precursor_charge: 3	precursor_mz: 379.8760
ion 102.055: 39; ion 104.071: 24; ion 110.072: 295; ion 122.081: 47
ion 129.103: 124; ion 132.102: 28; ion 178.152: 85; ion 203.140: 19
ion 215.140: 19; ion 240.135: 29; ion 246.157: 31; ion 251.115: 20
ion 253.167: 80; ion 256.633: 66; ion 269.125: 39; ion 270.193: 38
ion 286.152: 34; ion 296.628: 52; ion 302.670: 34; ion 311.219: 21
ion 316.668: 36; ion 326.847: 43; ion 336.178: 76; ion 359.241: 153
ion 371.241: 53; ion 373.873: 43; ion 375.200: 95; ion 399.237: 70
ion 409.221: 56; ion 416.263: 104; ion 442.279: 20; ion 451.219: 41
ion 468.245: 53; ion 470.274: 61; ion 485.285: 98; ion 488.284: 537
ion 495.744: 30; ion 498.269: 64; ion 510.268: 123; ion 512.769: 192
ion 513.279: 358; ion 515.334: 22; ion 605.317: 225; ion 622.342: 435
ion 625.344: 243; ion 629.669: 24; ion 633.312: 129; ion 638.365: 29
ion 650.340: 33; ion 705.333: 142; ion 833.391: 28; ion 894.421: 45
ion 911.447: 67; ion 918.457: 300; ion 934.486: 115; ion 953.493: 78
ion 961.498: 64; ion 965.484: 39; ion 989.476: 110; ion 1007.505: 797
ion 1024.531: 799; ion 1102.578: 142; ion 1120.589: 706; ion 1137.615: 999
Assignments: y_1 +L 132.102 | y_2 +A 203.140 | y_3 +R 359.241 | y_4 +E 488.284 | y_5 +H 625.344 | y_8 +REN 1024.531 | y_8 2+ 512.769 | b_2 +IR 270.193 | b_3 +E 399.237 | b_4 +N 513.279 | b_5 +H 650.340 | b_7 2+ +ER 468.245 | y_4-H2O 470.274 | y_8-NH3 1007.505 | b_2-NH3 253.167 | b_5-NH3 633.312 | b_5-H2O 2+ 316.668 | b_7-NH3 918.457 | a_3 371.241 | a_4 485.285 | a_5 622.342 | prec-H2O 3+ 373.873 | prec 1137.615 | RE internal 286.152 | immonium E 102.055 | immonium H 110.072
Interpretation: IRENHERAL
Confidence in the match: confident, 99%
Could also be: none found
Chemical formula: C47H80N18O15 | Calculated monoisotopic mass: 1136.6051 Da | Precursor mass error: +1.0 ppm | Intensity explained: 66% | Cleavages seen: 8 of 8 | From protein: Mannosyl-oligosaccharide 1,2-alpha-mannosidase IA (MAN1A1, P33908) | Protein positions: 124-132 | Order not shown by the fragments: none

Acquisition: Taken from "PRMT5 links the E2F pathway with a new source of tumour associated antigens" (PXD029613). Biological source: Homo sapiens. Digestion enzyme: none used. Note that the instrument was Orbitrap Fusion Lumos.